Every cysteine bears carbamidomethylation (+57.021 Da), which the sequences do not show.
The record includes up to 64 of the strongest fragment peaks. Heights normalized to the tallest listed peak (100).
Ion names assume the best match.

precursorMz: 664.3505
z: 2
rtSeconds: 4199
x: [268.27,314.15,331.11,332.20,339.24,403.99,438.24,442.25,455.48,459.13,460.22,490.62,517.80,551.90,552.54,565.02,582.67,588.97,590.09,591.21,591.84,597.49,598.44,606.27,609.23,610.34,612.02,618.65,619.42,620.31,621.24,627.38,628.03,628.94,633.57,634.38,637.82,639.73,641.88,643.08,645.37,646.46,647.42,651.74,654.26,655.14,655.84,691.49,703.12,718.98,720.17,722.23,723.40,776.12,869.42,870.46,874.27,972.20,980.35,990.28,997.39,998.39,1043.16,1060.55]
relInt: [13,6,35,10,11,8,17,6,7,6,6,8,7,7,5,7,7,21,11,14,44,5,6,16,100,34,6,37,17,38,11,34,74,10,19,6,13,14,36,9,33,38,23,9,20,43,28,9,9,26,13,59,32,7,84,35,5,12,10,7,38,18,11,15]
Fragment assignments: y2 268.27, y3 339.24, y4 438.24, y6 609.23, y7 722.23, y8 869.42, y9 997.39, b3 331.11, b4 459.13, b5 606.27, b7 776.12, b10 1060.55, y6-H2O 591.21, y9-NH3 980.35, b4-NH3 442.25, b5-NH3 588.97, b9-NH3 972.20, precursor-H2O++ 655.14, b5-NH3 isotope 590.09, y6 isotope 610.34, y7 isotope 723.40, y8 isotope 870.46, y9 isotope 998.39
Candidates:
  CGLQFLGNVASR(+6.02), probability 0.99
Modified residues: a heavy SILAC label on R12 | Monoisotopic mass: 1326.6810 Da | Precursor mass error: +4.1 ppm | From protein: Ataxin-10 (Atxn10, P28658) | Residues: 134-145 | Observed mass: 1326.686 Da | Residues the ladder does not order: C1-L3, S11-R12

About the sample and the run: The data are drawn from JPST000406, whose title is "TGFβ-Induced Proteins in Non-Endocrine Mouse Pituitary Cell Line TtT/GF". The sample was prepared from Mus musculus. Proteins were subjected to digestion with trypsin. Acquisition instrument: LTQ Orbitrap. Fragments were measured at unit resolution, so match them within 0.5 m/z.